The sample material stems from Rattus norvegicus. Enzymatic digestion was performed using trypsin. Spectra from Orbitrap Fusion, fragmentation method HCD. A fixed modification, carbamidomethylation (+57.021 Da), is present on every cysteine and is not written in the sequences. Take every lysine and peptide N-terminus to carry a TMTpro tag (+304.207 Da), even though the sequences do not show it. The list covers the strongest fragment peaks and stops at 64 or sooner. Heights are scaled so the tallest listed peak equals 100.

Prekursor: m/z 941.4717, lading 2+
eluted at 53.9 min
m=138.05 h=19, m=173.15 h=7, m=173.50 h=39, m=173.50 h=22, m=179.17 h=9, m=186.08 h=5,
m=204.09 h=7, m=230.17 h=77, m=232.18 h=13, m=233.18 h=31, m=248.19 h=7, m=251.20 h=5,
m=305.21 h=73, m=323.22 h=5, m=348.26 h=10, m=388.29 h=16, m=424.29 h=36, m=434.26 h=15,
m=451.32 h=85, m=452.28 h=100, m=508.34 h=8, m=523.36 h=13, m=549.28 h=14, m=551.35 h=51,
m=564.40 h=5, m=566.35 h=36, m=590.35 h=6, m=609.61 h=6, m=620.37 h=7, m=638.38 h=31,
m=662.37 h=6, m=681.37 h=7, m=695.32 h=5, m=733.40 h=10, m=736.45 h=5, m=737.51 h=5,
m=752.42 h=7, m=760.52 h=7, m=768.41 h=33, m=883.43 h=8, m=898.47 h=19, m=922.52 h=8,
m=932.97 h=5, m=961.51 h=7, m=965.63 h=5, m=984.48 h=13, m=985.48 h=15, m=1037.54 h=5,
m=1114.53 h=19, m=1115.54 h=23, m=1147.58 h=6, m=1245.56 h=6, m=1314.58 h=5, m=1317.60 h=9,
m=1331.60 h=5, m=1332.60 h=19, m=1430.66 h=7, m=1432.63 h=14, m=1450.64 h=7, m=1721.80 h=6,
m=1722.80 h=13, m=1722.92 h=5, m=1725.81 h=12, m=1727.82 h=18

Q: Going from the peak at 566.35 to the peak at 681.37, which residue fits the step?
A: The step is 115.02; aspartate (D) has residue mass 115.03 and matches it.

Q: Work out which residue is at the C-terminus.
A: Lysine (K)

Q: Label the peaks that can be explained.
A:
y1 451.32
y2 566.35
y3 681.37
y4 768.41
y5 883.43
y6 984.48
y9 1331.60
y10 1430.66
b1 452.28
b2 551.35
b3 638.38
b5 898.47
b7 1114.53
y9-17 1314.58
b3-18 620.37
a1 424.29
a2 523.36
precursor-17(2+) 932.97
whole tag 305.21
y6 13C 985.48
b7 13C 1115.54

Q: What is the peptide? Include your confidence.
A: FVSMETDSDDK (confidence 0.99)

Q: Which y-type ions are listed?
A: y1, y2, y3, y4, y5, y6, y9 and y10.

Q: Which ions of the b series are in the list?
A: b1, b2, b3, b5 and b7.

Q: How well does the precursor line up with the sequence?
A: The error is -1.8 ppm relative to the theoretical m/z of 941.4734.